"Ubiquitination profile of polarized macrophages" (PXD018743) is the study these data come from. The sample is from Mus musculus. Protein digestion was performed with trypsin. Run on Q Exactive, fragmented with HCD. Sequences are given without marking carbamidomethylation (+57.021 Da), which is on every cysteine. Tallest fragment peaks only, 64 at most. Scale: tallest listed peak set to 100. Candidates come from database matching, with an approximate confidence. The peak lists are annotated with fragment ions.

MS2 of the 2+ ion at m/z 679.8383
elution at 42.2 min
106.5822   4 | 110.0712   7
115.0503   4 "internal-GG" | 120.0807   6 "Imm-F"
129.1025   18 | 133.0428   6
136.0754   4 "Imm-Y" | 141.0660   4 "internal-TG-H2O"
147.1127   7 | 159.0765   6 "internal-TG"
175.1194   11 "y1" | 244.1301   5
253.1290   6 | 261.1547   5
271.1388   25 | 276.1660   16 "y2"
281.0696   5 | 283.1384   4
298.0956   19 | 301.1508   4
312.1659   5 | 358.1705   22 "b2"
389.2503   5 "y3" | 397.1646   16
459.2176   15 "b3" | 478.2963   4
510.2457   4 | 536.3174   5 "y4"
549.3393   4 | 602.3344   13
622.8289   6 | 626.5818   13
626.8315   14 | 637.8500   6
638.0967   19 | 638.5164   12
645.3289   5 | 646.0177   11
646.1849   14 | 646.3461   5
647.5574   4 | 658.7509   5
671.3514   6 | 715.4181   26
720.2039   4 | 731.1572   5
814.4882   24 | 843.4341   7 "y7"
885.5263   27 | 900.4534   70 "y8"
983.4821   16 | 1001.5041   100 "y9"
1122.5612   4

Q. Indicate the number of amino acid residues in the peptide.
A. Length: 11 residues.

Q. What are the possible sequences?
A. DK(+114.04)TGGSYFITR (99%)